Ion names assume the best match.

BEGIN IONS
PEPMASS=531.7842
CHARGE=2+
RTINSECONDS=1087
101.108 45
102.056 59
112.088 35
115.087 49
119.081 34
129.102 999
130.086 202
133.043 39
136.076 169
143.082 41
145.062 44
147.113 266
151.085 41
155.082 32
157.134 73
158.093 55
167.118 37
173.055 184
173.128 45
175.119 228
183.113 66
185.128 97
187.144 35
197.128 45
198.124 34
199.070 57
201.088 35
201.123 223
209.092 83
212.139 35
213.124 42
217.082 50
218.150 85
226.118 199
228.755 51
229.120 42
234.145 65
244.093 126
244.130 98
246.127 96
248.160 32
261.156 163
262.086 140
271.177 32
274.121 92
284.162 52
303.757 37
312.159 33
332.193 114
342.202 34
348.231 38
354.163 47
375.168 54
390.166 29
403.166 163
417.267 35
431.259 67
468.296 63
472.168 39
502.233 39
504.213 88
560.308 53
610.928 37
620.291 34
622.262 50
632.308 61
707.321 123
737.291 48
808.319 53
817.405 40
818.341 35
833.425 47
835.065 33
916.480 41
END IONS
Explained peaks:
| m/z | ion |
|---|---|
| 147.113 | y1 +K |
| 261.156 | y2 +N |
| 332.193 | y3 +A |
| 431.259 | y4 +V |
| 560.308 | y5 +E |
| 833.425 | y7 +C(+57.02)L |
| 632.308 | b5 |
| 129.102 | y1-18 |
| 130.086 | y1-17 |
| 244.130 | y2-17 |
| 212.139 | b2-18 |
| 213.124 | b2-17 |
| 101.108 | a1 |
| 102.056 | immonium E |
| 133.043 | immonium C(cam) |
Interpretation: KTC(+57.02)LEVANK - 99%
Mods: carbamidomethylation on C3
Molecular formula: C44H79N13O15S
Calculated mass: 1061.5539 Da
Precursor mass error: -0.1 ppm
Matched intensity: 36%
Backbone bonds with an ion: 6 of 8
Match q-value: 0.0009
Measured neutral mass: 1061.554 Da
Residues the ladder does not order: K1-T2, C3-L4

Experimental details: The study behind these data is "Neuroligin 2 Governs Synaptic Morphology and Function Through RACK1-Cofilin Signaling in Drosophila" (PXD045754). Sample: Drosophila melanogaster. The sample: extract: affinity pull-down. Digestion of the proteins employed trypsin. Recorded with HCD fragmentation (instrument: Q Exactive).